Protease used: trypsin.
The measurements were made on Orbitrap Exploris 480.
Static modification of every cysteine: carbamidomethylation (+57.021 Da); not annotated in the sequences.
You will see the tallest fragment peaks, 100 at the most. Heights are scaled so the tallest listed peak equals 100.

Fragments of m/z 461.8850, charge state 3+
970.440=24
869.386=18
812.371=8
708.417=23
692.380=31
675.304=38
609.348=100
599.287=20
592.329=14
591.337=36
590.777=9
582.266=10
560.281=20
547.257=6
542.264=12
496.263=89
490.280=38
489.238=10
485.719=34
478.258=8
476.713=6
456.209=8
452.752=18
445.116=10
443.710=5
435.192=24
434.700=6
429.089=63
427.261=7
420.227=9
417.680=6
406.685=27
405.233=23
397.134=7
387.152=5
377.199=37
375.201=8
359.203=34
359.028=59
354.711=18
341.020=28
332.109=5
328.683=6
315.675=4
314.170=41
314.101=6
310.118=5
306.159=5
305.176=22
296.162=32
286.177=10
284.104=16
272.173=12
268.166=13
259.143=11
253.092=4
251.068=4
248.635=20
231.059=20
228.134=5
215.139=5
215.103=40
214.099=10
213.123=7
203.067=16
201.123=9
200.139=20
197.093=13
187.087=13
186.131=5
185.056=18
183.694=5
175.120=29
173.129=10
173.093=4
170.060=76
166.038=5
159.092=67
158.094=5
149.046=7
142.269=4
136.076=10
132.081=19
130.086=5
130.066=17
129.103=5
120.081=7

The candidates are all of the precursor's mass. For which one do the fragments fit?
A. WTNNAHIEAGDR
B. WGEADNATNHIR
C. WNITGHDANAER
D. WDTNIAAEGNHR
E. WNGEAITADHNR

Best fit: C
The b and y ions that match come to 3 for A, 2 for B, 13 for C, 2 for D and 3 for E.

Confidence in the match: firm
Ions assigned:
159.092	W immonium
675.304	y6
485.719	y9^2+
175.120	y1
406.685	y7^2+
970.440	y9
435.192	y8^2+
599.287	y11^2+
560.281	y5
869.386	y8
284.104	b2-NH3
542.264	y10^2+
489.238	y4
590.777	y11-NH3^2+
375.201	y3
456.209	p-NH3^3+
812.371	y7
476.713	y9-H2O^2+
310.118	internal-GHD
158.094	y1-NH3